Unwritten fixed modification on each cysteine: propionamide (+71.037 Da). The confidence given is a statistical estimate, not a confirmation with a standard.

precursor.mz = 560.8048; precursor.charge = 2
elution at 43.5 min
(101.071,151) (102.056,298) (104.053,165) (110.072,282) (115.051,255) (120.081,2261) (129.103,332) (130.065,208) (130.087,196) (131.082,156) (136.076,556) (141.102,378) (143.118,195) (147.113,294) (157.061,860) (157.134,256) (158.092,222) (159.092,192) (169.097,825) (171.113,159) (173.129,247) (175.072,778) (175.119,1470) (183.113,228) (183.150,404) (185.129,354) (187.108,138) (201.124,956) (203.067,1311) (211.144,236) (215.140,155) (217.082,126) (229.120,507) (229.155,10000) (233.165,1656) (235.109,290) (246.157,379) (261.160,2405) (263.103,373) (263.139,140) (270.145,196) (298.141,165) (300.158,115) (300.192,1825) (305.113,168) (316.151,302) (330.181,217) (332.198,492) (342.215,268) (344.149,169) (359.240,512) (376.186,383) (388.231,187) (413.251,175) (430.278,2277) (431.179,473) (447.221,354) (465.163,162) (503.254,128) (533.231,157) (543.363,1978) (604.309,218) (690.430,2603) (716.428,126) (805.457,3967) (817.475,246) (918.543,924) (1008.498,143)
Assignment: SDIDFIALAR
ID confidence: 99%
Elemental formula: C50H81N13O16
Precursor error: +2.3 ppm
Share of listed intensity explained: 57%
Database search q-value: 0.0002
Observed mass: 1119.595 Da
Stretches of unproven order: S1-D2
Matched peaks: Imm-F at 120.08 | int. IA-28 at 157.13 | y1-17 at 158.09 | a2 at 175.07 | y1 at 175.12 | int. IA at 185.13 | int. DI-28 at 201.12 | b2 at 203.07 | int. DI at 229.12 | int. FI-28 at 233.17 | int. DF-28 at 235.11 | y2 at 246.16 | int. FI at 261.16 | int. DF at 263.10 | b3-18 at 298.14 | b3 at 316.15 | int. FIA at 332.20 | y3-17 at 342.22 | y3 at 359.24 | int. IDF at 376.19 | y4-17 at 413.25 | y4 at 430.28 | b4 at 431.18 | int. DFIA at 447.22 | y5 at 543.36 | y6 at 690.43 | y7 at 805.46 | y8 at 918.54

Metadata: Digestion of the proteins employed trypsin. Instrument used: Q Exactive.